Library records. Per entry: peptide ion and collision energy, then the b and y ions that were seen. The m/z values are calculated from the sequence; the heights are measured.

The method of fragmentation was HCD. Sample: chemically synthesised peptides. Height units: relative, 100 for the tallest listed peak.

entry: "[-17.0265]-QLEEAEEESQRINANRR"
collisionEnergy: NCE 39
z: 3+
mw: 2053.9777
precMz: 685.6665
peaks:
  175.12: 100.0  # y1
  225.12: 48.0  # b2
  258.65: 5.0  # y4^2
  354.17: 35.0  # b3
  372.22: 6.0  # y6^2
  483.21: 18.0  # b4
  516.30: 3.0  # y4
  557.81: 10.0  # y9^2
  622.33: 17.0  # y10^2
  686.86: 24.0  # y11^2
  751.38: 20.0  # y12^2
  786.90: 23.0  # y13^2
  851.42: 10.0  # y14^2

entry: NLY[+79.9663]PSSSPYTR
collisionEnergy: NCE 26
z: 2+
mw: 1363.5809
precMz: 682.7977
peaks:
  175.12: 1.0  # y1
  228.13: 32.0  # b2
  447.72: 7.0  # y8^2
  471.16: 28.0  # b3
  536.28: 6.0  # y4
  569.23: 11.0  # y9^2
  623.31: 4.0  # y5
  625.78: 4.0  # y10^2
  710.35: 3.0  # y6
  797.38: 3.0  # y7
  894.43: 100.0  # y8
  1137.46: 21.0  # y9

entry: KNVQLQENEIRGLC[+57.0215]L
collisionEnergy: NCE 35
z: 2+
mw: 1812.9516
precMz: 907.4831
peaks:
  243.15: 43.7  # b2
  292.13: 34.4  # y2
  342.21: 50.0  # b3
  470.27: 12.5  # b4
  583.36: 21.9  # b5
  618.34: 42.2  # y5
  705.38: 7.8  # b12^2
  711.41: 6.2  # b6
  731.42: 62.5  # y6
  843.44: 12.5  # y14^2
  860.47: 21.9  # y7
  974.51: 64.0  # y8
  1103.55: 82.8  # y9
  1231.61: 100.0  # y10
  1344.69: 79.6  # y11
  1472.75: 31.2  # y12
  1571.82: 14.1  # y13